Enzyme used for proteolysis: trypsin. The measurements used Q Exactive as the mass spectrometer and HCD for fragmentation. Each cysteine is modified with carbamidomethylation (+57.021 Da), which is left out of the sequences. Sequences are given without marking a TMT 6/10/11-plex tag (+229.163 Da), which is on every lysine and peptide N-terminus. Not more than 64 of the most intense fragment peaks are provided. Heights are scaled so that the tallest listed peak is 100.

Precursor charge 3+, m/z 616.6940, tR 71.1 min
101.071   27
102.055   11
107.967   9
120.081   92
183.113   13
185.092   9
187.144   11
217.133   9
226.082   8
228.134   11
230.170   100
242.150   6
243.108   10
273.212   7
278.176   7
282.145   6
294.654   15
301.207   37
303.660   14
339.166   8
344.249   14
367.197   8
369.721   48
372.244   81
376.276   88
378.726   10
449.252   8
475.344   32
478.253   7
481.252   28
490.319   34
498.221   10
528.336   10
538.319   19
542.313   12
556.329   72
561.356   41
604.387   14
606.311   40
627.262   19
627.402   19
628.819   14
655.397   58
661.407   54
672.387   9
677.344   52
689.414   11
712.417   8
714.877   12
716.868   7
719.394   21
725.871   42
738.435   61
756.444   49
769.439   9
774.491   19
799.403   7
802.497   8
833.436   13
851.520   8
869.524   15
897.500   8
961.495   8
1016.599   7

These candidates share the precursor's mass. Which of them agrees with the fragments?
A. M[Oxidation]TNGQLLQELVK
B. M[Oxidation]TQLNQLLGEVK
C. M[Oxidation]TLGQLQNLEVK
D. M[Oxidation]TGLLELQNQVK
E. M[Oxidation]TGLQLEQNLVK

Choice B, M[Oxidation]TQLNQLLGEVK.

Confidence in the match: 0.99
Peak identities: y1 = 376.276, y2 = 475.344, y3 = 604.387, y4 = 661.407, y5 = 774.491, b2 = 478.253, b3 = 606.311, b4 = 719.394, b5 = 833.436, b6 = 961.495, b3-CH4SO = 542.313, b4-CH4SO = 655.397, b5-CH4SO = 769.439, b6-CH4SO = 897.500, imm Q = 101.071, imm E = 102.055, intact tag = 230.170